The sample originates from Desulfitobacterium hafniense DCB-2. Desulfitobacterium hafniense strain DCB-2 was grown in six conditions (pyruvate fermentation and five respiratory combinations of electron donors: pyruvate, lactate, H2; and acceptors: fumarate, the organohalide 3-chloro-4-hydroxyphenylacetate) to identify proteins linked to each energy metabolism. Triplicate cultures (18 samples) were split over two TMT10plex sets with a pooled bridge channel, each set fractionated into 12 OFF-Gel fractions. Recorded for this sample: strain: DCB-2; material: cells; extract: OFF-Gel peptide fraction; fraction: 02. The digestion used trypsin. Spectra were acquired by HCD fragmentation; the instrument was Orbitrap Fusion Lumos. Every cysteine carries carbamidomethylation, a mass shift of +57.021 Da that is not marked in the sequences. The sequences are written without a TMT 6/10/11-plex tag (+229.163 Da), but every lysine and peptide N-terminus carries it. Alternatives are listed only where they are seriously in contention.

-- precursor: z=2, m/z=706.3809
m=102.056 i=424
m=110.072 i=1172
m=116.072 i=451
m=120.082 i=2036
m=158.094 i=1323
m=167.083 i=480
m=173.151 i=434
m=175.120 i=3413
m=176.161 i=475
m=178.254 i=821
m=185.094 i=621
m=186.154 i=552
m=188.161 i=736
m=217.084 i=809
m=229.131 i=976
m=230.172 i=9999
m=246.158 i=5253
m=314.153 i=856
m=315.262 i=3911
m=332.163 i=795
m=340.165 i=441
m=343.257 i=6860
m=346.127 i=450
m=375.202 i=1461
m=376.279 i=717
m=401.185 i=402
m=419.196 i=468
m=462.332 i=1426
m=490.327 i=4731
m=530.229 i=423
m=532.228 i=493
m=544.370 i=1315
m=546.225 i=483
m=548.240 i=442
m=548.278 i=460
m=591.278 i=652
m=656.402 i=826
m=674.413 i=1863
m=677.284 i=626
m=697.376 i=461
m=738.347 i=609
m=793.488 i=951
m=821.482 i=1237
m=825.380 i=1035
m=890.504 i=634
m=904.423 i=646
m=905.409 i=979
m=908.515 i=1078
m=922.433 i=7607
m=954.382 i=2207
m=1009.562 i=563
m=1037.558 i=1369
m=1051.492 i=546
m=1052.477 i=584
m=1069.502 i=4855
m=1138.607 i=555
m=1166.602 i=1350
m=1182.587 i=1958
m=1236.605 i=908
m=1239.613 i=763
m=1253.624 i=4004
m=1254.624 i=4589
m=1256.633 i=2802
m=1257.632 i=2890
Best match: LFPSFSEEAR
Assignment confidence: 99%
Calculated monoisotopic mass: 1410.7346 Da
Explained intensity: 72%
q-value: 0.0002
Protein match: HAD-superfamily hydrolase, subfamily IA, variant 1 (Dhaf_1082, B8FZR8)
Species: Desulfitobacterium hafniense
Order not fixed by the main ion series: none
Peaks accounted for:
* 102.056 = imm E
* 120.082 = imm F
* 158.094 = y1-NH3
* 167.083 = int PS-H2O
* 175.120 = y1
* 185.094 = int PS
* 217.084 = int SE
* 229.131 = y2-NH3
* 230.172 = whole tag
* 246.158 = y2
* 314.153 = int FPS-H2O
* 315.262 = a1
* 332.163 = int FPS
* 343.257 = b1
* 346.127 = int SEE
* 375.202 = y3
* 419.196 = int PSFS
* 462.332 = a2
* 490.327 = b2
* 548.240 = int PSFSE
* 591.278 = y5
* 656.402 = b4-H2O
* 674.413 = b4
* 677.284 = int PSFSEE
* 697.376 = p-H2O^2+
* 738.347 = y6
* 793.488 = a5
* 821.482 = b5
* 825.380 = y7
* 890.504 = b6-H2O
* 904.423 = y8-H2O
* 905.409 = y8-NH3
* 908.515 = b6
* 922.433 = y8
* 1009.562 = a7
* 1037.558 = b7
* 1051.492 = y9-H2O
* 1052.477 = y9-NH3
* 1069.502 = y9
* 1138.607 = a8
* 1166.602 = b8